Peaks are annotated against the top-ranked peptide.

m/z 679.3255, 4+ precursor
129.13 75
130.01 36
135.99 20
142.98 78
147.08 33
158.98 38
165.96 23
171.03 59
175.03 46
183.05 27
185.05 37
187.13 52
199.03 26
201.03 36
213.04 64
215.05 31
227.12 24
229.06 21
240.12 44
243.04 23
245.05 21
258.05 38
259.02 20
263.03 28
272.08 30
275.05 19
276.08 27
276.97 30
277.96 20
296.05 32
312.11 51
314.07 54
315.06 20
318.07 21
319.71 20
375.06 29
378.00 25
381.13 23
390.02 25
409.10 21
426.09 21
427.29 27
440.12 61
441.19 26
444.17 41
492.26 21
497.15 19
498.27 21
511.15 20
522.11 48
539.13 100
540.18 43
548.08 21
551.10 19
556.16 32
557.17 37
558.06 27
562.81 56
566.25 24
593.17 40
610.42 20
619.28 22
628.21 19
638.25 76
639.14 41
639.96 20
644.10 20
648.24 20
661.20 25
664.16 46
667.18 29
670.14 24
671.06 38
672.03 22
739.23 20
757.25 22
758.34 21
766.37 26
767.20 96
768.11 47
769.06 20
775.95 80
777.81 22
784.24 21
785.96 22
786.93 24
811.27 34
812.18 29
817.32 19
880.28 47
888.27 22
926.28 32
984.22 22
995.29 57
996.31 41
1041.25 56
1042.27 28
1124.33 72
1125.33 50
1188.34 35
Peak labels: 175.03 y1 | 312.11 y2 | 440.12 y3 | 539.13 y4 | 638.25 y5 | 319.71 y5^2 | 767.20 y6 | 880.28 y7 | 995.29 y8 | 498.27 y8^2 | 1124.33 y9 | 562.81 y9^2 | 619.28 y10^2 | 670.14 y11^2 | 775.95 y13^2 | 258.05 b2 | 444.17 b3 | 557.17 b4 | 628.21 b5 | 757.25 b6 | 888.27 b7 | 426.09 b3-H2O | 786.93 b13-H2O^2 | 739.23 b12^2 or b6-H2O | 158.98 immonium W | 540.18 y4 13C | 639.14 y5 13C | 768.11 y6 13C | 996.31 y8 13C | 1125.33 y9 13C
Peptide: EKWLAEMEM[+15.9949]PDTLEDLEVVQHR
Certainty: medium, 70%
Alternatives: EKWLAEM[+15.9949]EMPDTLEDLEVVQHR (very low, 30%)
Source protein: Spectrin beta chain, erythrocytic (SPTB, P11277) | Residues: 868-889 | Taxon: Homo sapiens

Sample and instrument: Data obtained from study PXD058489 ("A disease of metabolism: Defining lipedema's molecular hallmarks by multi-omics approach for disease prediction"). The sample was obtained from Homo sapiens. Sample conditions: run type: fraction series; material: subcutaneous adipose tissue; fraction: gel slice 1. enzyme=trypsin. What were the spectra measured on? Orbitrap Fusion Lumos. Fragment masses are of low resolution, good to about 0.5 m/z.